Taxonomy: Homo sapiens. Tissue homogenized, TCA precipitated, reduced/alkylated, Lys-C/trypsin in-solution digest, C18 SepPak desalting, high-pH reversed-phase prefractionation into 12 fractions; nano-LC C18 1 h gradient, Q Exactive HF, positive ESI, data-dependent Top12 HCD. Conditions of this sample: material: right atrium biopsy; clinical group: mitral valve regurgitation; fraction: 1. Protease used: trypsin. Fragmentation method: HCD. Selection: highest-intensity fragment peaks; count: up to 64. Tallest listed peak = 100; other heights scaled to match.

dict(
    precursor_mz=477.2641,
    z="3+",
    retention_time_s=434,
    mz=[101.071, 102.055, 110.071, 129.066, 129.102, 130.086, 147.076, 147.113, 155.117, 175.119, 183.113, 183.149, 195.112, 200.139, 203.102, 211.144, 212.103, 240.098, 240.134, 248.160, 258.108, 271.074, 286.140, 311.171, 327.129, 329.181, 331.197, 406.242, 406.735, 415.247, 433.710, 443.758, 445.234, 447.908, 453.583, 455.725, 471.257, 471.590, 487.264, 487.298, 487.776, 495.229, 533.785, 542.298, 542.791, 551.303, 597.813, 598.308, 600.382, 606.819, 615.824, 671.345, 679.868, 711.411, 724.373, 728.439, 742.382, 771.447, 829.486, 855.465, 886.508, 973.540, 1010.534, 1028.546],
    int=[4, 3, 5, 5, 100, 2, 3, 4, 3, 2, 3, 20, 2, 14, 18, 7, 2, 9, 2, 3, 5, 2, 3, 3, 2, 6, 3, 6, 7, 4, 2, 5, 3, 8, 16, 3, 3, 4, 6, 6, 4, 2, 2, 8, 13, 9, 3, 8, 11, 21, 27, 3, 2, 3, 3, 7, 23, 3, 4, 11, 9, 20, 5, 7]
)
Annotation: 203.102 [y2 +PS]; 331.197 [y3 +K]; 487.298 [y4 +R]; 600.382 [y5 +I]; 728.439 [y6 +Q]; 829.486 [y7 +T]; 415.247 [y7 2+]; 886.508 [y8 +G]; 443.758 [y8 2+]; 973.540 [y9 +S]; 551.303 [y10 2+ +Q]; 615.824 [y11 2+ +E]; 679.868 [y12 2+ +K]; 453.583 [y12 3+]; 200.139 [b2 +AK]; 329.181 [b3 +E]; 711.411 [y6-NH3]; 406.242 [y7-H2O 2+]; 406.735 [y7-NH3 2+]; 542.298 [y10-H2O 2+]; 542.791 [y10-NH3 2+]; 606.819 [y11-H2O 2+]; 183.113 [b2-NH3]; 311.171 [b3-H2O]; 471.257 [precursor-H2O 3+]; 471.590 [precursor-NH3 3+]; 240.098 [EQ-H2O internal]; 258.108 [EQ internal]; 101.071 [Q immonium]; 102.055 [E immonium]
Best hit: AKEQSGTQIRKPS
Match probability: 0.99
Mods: none
Elemental formula: C59H104N20O21
Precursor mass error: +1.4 ppm
Bonds covered: 11 of 12
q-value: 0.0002
Protein match: Nuclease EXOG, mitochondrial (EXOG, Q9Y2C4)
Protein positions: 356-368
Precursor neutral mass: 1428.770 Da